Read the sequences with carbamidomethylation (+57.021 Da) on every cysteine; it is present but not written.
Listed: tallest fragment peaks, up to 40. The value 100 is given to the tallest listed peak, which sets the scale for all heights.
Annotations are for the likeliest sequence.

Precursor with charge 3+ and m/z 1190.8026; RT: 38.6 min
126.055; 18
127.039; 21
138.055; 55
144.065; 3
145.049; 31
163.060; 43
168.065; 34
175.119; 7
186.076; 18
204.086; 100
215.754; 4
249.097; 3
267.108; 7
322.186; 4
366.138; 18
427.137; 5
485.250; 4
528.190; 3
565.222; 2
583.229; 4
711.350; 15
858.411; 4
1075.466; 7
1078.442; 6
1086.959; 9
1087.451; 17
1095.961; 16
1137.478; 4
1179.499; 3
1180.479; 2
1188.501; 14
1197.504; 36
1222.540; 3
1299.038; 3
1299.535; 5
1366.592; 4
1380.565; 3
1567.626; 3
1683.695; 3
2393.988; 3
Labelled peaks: y1 +R 175.119, y2 +F 322.186, y3 +Y 485.250, y5 +PE 711.350, y6 +F 858.411, y8 +GC 1075.466, y9 +F 1222.540, y11 +GS 1366.592, b2 +EH 267.108, b3 +C 427.137, b5 +GV 583.229, b2-H2O 249.097, b5-H2O 565.222, HexNAc fragment oxonium 138.055, HexNAc fragment oxonium 144.065, HexNAc-2H2O oxonium 168.065, HexNAc-H2O oxonium 186.076, HexNAc oxonium 204.086, HexHexNAc oxonium 366.138, Hex2HexNAc oxonium 528.190, Y0²⁺ 1095.961, Y1²⁺ 1197.504, Y2²⁺ 1299.038, Y1 2393.988, Y2²⁺ isotope 1299.535
Proposed peptide: EHCGVQN[+1378.4757]GSFGCFPEYFR at M+1, good
PTMs: an N-glycan of composition HexNAc2Hex6 on N7; Molecular formula: C148H217N29O69S2; Calculated monoisotopic mass: 3568.3804 Da; Share of listed intensity explained: 67%; From protein: Mucin-2 (Fcgbpl1, E9PVG8)

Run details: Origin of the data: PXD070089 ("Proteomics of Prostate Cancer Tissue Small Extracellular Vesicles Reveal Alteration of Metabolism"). The sample comes from Mus musculus. Experimental condition: material: prostate tissue small extracellular vesicles; extract: ultracentrifugation with iodixanol density cushion. The proteins were cleaved with trypsin. How were the spectra acquired? On Q Exactive HF, using HCD.